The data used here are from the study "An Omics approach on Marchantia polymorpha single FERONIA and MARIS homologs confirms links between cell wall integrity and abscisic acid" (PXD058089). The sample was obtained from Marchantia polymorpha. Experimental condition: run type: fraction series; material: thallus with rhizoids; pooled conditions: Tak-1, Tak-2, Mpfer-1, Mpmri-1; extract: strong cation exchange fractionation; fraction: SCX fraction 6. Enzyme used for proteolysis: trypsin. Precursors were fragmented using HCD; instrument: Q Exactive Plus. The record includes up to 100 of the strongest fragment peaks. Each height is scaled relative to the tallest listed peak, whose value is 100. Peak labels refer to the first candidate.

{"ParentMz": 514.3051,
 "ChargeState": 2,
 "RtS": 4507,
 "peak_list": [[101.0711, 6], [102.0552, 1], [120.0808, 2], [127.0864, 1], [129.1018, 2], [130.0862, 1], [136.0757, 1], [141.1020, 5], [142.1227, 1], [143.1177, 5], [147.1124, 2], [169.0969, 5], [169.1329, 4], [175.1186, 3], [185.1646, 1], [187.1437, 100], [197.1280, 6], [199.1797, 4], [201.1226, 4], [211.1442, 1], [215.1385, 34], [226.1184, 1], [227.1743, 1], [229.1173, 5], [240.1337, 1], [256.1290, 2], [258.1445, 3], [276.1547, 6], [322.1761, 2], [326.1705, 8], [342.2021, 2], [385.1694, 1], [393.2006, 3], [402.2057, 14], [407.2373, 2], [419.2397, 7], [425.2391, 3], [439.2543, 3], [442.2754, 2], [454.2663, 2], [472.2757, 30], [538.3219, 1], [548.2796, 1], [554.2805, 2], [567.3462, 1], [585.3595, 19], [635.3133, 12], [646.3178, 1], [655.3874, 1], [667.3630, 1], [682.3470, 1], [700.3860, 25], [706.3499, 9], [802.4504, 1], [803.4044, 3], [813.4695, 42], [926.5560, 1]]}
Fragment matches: y1+ +K at 147.11, y2+ +E at 276.15, y4+ +PV at 472.28, y5+ +L at 585.36, y6+ +D at 700.39, y7+ +I at 813.47, y7++ at 407.24, y8+ +L at 926.56, b2+ +TL at 215.14, y1-H2O+ at 129.10, y1-NH3+ at 130.09, y2-H2O+ at 258.14, y4-H2O+ at 454.27, y5-H2O+ at 567.35, b2-H2O+ at 197.13, b4-H2O+ at 425.24, b5-H2O+ at 538.32, a2+ at 187.14, int(LI-CO) at 199.18, int(ID-CO) at 201.12, int(LP) at 211.14, int(LI) at 227.17, int(ID) at 229.12, int(DLP) at 326.17, int(LID) at 342.20, int(IDLP) at 439.25, imm(E) at 102.06
Match: TLIDLPVEK, probability 0.99
PTMs: none
Calculated monoisotopic mass: 1026.5961 Da
Precursor mass error: -0.5 ppm
Observed mass: 1026.596 Da
Residues the ladder does not order: P6-V7